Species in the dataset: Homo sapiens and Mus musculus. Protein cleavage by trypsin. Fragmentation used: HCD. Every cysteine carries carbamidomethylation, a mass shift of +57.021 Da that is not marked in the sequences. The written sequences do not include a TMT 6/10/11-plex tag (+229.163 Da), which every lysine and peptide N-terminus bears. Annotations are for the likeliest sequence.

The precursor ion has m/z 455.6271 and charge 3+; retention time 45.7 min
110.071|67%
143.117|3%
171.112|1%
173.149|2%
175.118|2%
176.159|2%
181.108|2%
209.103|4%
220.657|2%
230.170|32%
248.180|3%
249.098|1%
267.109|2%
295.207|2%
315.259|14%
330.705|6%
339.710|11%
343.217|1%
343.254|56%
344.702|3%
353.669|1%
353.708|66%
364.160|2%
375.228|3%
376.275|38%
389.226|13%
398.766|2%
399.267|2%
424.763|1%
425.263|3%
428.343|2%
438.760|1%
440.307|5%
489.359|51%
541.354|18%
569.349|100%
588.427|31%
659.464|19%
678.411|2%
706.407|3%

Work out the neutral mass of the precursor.
Computed: 1363.859 Da. Method: (m/z − 1.00728) × 3.

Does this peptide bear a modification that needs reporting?
Nope.

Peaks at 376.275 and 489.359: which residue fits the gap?
They sit 113.084 apart, and that matches leucine or isoleucine (L/I) (residue mass 113.084).

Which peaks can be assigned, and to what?
y1: 376.28
y2: 489.36
y3: 588.43
y4: 659.46
b1: 343.25
a1: 315.26
tag ion: 230.17

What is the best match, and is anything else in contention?
LSEFAVLK
Reliability: good

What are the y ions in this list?
y1, y2, y3 and y4.

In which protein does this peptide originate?
Nesprin-1 (Syne1, Q6ZWR6, Mus musculus), residues 5122 to 5129.

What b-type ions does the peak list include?
b1.

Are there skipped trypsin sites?
None present.